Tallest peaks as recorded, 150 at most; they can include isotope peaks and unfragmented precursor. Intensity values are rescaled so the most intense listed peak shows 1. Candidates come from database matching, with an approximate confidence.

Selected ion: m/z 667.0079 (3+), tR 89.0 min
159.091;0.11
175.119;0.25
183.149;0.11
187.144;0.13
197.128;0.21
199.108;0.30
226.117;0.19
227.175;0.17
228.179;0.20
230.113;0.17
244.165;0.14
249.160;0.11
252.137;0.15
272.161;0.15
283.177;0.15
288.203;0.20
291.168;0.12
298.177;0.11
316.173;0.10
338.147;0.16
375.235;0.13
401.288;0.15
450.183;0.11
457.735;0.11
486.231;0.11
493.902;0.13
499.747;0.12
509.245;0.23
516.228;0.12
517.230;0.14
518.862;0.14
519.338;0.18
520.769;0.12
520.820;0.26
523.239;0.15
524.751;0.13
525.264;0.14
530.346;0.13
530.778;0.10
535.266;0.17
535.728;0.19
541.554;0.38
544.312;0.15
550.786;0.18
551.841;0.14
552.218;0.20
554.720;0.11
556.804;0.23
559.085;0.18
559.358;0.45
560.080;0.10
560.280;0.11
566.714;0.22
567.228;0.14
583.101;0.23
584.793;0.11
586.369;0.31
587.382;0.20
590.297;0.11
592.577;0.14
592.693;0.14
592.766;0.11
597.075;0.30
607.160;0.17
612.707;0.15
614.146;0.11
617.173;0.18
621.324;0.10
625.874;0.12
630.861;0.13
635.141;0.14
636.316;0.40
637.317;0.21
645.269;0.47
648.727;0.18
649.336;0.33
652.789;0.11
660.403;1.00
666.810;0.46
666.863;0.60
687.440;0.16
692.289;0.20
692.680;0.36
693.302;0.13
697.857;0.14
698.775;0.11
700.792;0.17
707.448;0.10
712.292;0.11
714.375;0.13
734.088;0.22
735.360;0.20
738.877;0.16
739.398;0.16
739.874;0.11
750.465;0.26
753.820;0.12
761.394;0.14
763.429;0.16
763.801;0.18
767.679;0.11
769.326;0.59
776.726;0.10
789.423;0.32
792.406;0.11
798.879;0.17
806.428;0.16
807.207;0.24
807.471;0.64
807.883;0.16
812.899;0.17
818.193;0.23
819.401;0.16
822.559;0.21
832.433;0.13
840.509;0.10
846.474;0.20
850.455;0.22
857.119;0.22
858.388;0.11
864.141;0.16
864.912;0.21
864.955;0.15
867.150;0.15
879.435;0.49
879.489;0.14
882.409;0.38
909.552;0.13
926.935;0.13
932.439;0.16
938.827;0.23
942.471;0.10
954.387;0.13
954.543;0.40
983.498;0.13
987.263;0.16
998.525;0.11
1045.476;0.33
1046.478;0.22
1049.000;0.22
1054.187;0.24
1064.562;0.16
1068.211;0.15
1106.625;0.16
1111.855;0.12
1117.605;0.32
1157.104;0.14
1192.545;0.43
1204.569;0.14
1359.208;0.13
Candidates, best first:
- GENHSPFIYFFTSALLR, very strong, 99%
Modifications: none
Matched intensity: 20%
Bond coverage: 9 of 16
Source protein: Glideosome-associated protein with multiple-membrane spans GAPM2B (GAPM2B, S8F2F5)
Protein positions: 75-91
Neutral mass: 1998.002 Da
Order taken from the database: G1-F7, S13-A14
Identified fragments:
mz,ion
175.119,y1
272.161,int. SAL
288.203,y2
401.288,y3
523.239,b9(2+)
550.786,y9-17(2+)
559.358,y5
660.403,y6
769.326,b7
807.471,y7
882.409,b8
954.543,y8
1045.476,b9
1046.478,b9 M+1
1117.605,y9
1192.545,b10

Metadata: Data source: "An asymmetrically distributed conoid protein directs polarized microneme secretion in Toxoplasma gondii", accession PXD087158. organism=Toxoplasma gondii ME49. Recorded for this sample: extract: streptavidin enrichment of biotinylated proteins, in-gel tryptic digest. The protease used was trypsin.